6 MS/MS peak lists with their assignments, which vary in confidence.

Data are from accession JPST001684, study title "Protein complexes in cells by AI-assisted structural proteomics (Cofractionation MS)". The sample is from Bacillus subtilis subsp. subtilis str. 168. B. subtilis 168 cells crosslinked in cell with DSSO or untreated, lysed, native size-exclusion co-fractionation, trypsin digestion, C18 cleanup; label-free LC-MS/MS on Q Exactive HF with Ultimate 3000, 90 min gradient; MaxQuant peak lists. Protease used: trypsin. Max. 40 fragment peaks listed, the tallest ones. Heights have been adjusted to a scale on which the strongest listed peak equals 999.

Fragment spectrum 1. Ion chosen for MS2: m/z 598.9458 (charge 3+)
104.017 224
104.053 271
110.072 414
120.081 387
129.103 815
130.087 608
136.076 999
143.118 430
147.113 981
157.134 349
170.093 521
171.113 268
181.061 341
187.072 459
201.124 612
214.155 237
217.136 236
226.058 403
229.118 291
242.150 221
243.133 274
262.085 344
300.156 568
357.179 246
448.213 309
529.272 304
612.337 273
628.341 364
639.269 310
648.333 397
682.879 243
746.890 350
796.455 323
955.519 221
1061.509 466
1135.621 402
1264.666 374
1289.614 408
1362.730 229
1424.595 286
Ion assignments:
147.113 y1+ +K
1061.509 y10+
1289.614 y12+ +DI
262.085 b2+ +NM[Oxidation]
129.103 y1-H2O+
130.087 y1-NH3+
104.053 M immonium
ID: NM[Oxidation]MIDIGADDKEDAIK
Confidence: 85%
Modified residues: oxidation on M2; Cleavages seen: 4 of 15

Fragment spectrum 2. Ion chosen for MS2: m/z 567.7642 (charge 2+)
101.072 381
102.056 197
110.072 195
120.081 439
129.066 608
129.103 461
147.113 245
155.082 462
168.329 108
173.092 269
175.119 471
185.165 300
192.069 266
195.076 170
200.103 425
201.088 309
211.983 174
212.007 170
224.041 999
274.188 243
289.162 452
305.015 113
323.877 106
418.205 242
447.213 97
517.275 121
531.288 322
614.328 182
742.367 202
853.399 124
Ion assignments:
175.119 y1+ +R
289.162 y2+ +N
418.205 y3+ +E
531.288 y4+ +I
129.066 b2+ +GA
200.103 b3+ +A
614.328 y5-CH4SO+
101.072 a2+
102.056 E immonium
ID: GAAEQM[Oxidation]IENR
Confidence: 99%
Modified residues: oxidation on M6; Cleavages seen: 6 of 9

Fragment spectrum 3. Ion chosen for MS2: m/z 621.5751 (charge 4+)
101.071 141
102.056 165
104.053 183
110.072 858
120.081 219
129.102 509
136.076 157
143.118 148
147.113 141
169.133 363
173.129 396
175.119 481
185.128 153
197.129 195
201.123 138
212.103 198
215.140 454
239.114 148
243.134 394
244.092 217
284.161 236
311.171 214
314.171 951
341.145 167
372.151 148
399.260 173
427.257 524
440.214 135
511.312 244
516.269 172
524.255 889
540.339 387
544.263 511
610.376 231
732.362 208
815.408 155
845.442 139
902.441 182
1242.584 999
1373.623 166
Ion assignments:
147.113 y1+ +K
511.312 y4+ +AHR
610.376 y5+ +V
239.114 b2+ +HT
544.263 b5+ +APH
129.102 y1-H2O+
516.269 a5+
102.056 E immonium
104.053 M immonium
110.072 H immonium
ID: HTAPHVTLMDEVDVTNLVAHRK
Confidence: 60%

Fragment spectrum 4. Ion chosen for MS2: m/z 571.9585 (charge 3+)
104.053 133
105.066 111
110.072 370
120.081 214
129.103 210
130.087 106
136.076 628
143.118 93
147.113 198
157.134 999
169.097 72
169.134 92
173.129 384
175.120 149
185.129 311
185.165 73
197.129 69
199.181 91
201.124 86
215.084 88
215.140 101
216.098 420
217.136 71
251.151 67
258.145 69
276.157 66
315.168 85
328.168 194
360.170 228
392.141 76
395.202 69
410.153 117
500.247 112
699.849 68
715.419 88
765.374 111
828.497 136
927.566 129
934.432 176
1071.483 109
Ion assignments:
147.113 y1+ +K
276.157 y2+ +E
500.247 y4+ +SH
934.432 y8+
1071.483 y9+ +H
699.849 y12++ +TLL
765.374 y13++ +M
185.129 b2+ +AL
129.103 y1-H2O+
130.087 y1-NH3+
258.145 y2-H2O+
395.202 y3-H2O+
157.134 a2+
197.129 int. TL-H2O
215.140 int. TL
251.151 int. LH
104.053 M immonium
110.072 H immonium
120.081 F immonium
ID: ALMTLLHTFADSHEK
Confidence: 99%
Modified residues: none; Cleavages seen: 7 of 14

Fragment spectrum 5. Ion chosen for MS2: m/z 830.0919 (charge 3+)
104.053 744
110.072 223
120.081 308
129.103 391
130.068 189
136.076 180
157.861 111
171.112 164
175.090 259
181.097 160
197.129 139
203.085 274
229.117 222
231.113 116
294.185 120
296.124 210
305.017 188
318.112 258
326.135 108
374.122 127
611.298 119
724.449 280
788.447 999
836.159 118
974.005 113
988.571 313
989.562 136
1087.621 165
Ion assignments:
788.447 y7+
988.571 y9+ +SI
1087.621 y10+ +V
203.085 b2+ +MA
318.112 b3+ +D
724.449 y7-CH4SO+
175.090 a2+
171.112 int. AV
197.129 int. PV
229.117 int. VE
104.053 M immonium
ID: MADPTIVEEVMNAVSIPVM[Oxidation]AKAR
Confidence: 60%

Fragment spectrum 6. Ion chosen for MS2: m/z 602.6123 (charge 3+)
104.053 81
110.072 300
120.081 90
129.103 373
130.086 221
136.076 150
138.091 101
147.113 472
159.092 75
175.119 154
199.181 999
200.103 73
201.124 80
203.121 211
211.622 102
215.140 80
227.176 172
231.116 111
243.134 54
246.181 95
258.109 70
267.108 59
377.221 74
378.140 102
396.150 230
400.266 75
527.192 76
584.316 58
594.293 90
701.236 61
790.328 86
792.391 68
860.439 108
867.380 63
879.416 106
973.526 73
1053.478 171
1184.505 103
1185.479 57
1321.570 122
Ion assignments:
147.113 y1+ +K
246.181 y2+ +V
377.221 y3+ +M
792.391 y7+
879.416 y8+ +S
1053.478 y9+ +C[+71.0371]
1184.505 y10+ +M
1321.570 y11+ +H
790.328 y13++ +EE
227.176 b2+ +LI
129.103 y1-H2O+
130.086 y1-NH3+
199.181 a2+
200.103 int. AQ
203.121 int. MV-CO
215.140 int. IE-CO
231.116 int. MV
243.134 int. IE
258.109 int. QE
267.108 int. EH
378.140 int. EEH-H2O
396.150 int. EEH
527.192 int. EEHM
104.053 M immonium
110.072 H immonium
ID: LIEEHMC[+71.0371]SSAQEMVK
Confidence: 90%